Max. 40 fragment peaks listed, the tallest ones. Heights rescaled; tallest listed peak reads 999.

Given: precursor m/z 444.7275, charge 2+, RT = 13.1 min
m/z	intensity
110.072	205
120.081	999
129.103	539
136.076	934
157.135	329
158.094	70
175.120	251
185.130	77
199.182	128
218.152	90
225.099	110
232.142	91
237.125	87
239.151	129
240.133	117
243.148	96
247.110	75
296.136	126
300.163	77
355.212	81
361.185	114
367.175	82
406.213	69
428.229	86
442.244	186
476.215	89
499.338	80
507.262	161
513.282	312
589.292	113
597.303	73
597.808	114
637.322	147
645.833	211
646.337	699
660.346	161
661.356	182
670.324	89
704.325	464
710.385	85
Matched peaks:
175.120: y1 +R
232.142: y2 +G
361.185: y3 +E
476.215: y4 +D
589.292: y5 +I
704.325: y6 +D
185.130: b2 +AL
158.094: y1-NH3
157.135: a2
Peptide candidates: {"ALDIDEGR": "very high"}
Chemical formula: C36H61N11O15
Calculated monoisotopic mass: 887.4349 Da
Precursor mass error: +6.3 ppm
Explained intensity: 20%
Cleavages seen: 6 of 7
Taxon: Acididesulfobacillus acetoxydans
Measured neutral mass: 887.440 Da
Looks chimeric with: NKYTYFASHAK/3 at m/z 443.89, with y2 218.152, b2 243.148, y3 355.212, b3 406.213, y4 442.244, b4 507.262, y5 513.282, y6 660.346, b5 670.324

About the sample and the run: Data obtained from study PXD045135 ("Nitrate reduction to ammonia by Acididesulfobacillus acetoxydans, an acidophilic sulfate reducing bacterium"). The biological material was derived from Acididesulfobacillus acetoxydans. Recorded for this sample: strain: DSM 29876; material: cells; medium: anoxic basal medium with glycerol and yeast extract; time: mid-exponential phase; treatment: sulfate as electron acceptor (20 mM sulfate). Peptides were produced with trypsin as the protease. Fragmentation was carried out by HCD, with Orbitrap Exploris 480 as the instrument.